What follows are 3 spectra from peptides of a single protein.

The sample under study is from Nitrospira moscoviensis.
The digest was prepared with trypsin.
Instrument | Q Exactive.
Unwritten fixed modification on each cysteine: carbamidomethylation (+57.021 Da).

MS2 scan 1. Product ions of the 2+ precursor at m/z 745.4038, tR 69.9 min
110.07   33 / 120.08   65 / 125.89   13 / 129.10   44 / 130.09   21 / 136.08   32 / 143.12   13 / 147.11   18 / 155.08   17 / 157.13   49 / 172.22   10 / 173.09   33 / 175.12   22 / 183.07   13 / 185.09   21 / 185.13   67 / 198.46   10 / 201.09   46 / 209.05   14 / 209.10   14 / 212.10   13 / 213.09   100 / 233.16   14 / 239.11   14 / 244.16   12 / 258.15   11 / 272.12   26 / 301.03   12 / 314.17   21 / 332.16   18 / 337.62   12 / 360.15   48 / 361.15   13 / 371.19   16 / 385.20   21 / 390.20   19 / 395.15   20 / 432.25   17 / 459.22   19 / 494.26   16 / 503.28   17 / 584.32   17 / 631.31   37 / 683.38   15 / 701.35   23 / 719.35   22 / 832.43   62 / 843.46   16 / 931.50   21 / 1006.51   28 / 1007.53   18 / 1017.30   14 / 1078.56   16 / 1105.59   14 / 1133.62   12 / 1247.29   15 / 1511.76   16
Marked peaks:
147.11  y_1+ +K
494.26  y_4+ +AFE
631.31  y_5+ +H
843.46  y_7+ +VL
1006.51  y_8+ +Y
1105.59  y_9+ +V
185.13  b_2+ +LA
314.17  b_3+ +E
385.20  b_4+ +A
129.10  y_1-H2O+
130.09  y_1-NH3+
258.15  y_2-H2O+
157.13  a_2+
272.12  internal-AEA
110.07  Imm-H
120.08  Imm-F
136.08  Imm-Y
Proposed peptide: LAEAVYVLHAFEK (0.99)
Further peaks fit a co-eluting peptide: EAPDFVLTDLNEK, charge 2, m/z 745.87; its peaks: b_2+ 201.09, y_3+ 390.20, y_6+ 719.35, y_7+ 832.43, y_8+ 931.50, y_9+ 1078.56

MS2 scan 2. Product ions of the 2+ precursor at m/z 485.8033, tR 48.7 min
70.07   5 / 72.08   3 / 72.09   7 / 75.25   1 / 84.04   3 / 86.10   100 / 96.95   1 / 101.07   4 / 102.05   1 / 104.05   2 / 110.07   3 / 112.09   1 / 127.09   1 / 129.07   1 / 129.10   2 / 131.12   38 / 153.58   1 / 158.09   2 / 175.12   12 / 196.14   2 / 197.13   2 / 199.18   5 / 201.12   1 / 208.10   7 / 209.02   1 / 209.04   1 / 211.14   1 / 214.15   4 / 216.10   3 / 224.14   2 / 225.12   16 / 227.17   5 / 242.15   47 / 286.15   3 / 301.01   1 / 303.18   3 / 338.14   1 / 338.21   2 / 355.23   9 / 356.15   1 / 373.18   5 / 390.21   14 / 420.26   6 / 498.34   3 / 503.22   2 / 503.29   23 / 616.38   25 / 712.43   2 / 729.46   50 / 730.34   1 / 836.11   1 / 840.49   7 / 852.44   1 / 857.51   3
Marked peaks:
175.12  y_1+ +R
303.18  y_2+ +Q
390.21  y_3+ +S
503.29  y_4+ +L
616.38  y_5+ +L
729.46  y_6+ +L
242.15  b_2+ +LQ
355.23  b_3+ +L
158.09  y_1-NH3+
286.15  y_2-NH3+
373.18  y_3-NH3+
712.43  y_6-NH3+
840.49  y_7-NH3+
420.26  y_7-H2O++
224.14  b_2-H2O+
225.12  b_2-NH3+
338.21  b_3-NH3+
214.15  a_2+
199.18  internal-LL-CO
201.12  internal-LS
216.10  internal-SQ
227.17  internal-LL
84.04  Imm-Q-NH3
86.10  Imm-L/I
101.07  Imm-Q
112.09  Imm-R-NH3
Proposed peptide: LQLLLSQR (0.99)

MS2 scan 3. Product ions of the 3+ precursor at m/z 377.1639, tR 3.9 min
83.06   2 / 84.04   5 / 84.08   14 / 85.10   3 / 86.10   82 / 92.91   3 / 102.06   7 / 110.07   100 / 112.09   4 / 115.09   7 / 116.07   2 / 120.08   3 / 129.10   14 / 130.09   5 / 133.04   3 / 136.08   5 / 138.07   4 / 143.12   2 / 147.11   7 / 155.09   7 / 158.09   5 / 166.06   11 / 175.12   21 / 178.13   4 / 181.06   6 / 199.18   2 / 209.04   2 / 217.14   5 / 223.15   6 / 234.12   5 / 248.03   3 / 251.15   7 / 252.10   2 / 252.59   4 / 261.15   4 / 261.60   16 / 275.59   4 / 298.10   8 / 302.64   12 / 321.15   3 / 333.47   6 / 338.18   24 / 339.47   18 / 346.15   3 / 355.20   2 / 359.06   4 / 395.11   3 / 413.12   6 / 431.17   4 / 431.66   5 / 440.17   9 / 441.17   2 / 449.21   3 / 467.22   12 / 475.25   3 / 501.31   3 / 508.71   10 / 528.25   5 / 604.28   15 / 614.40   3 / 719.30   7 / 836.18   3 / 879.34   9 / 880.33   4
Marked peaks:
175.12  y_1+ +R
338.18  y_2+ +Y
467.22  y_3+ +E
604.28  y_4+ +H
302.64  y_4++
719.30  y_5+ +D
879.34  y_6+ +C
440.17  y_6++
508.71  y_7++ +H
339.47  y_7+++
251.15  b_2+ +IH
158.09  y_1-NH3+
321.15  y_2-NH3+
449.21  y_3-H2O+
431.17  y_6-H2O++
431.66  y_6-NH3++
223.15  a_2+
298.10  internal-HC
413.12  internal-HCD
84.04  Imm-E-H2O
86.10  Imm-L/I
102.06  Imm-E
110.07  Imm-H
112.09  Imm-R-NH3
133.04  Imm-C(cam)
136.08  Imm-Y
Proposed peptide: IHCDHEYR (0.99)

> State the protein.
Phage-related protein (NITMOv2_2030, A0A0K2GCY5).

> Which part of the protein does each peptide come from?
IHCDHEYR (56-63), LAEAVYVLHAFEK (70-82), LQLLLSQR (99-106).

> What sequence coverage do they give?
Residue count: 29 covered of 109 total (27%).